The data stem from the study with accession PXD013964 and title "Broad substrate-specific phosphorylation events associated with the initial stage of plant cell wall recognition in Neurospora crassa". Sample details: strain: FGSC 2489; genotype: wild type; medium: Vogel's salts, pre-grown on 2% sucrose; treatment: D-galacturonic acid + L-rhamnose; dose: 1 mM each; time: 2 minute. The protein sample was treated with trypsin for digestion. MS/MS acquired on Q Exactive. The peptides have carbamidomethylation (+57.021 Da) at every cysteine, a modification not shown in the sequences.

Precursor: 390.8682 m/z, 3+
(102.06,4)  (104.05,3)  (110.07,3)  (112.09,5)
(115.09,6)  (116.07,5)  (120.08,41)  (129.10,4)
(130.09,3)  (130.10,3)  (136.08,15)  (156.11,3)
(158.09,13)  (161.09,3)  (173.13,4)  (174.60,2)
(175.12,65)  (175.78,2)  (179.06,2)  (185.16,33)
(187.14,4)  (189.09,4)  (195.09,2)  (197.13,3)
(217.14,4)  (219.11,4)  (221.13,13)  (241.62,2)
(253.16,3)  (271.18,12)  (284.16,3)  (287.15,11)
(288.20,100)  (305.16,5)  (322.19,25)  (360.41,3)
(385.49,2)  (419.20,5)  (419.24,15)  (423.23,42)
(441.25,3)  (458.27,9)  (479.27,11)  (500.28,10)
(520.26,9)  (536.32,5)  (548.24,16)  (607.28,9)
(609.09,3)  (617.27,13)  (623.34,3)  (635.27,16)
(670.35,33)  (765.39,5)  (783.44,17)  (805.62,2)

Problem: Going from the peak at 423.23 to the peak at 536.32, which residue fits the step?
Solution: The interval measures 113.09 and matches leucine or isoleucine (L/I), residue mass 113.08.

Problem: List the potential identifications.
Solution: FRDESLTFR (firm, 99%)

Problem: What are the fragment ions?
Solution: y1 +R = 175.12, y2 +F = 322.19, y3 +T = 423.23, y4 +L = 536.32, b4 = 548.24, b5 +S = 635.27, y1-17 = 158.09, y2-17 = 305.16, b2-17 = 287.15, b5-18 = 617.27, a5 = 607.28, E immonium = 102.06, R-17 immonium = 112.09, F immonium = 120.08

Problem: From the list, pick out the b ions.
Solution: b4 and b5.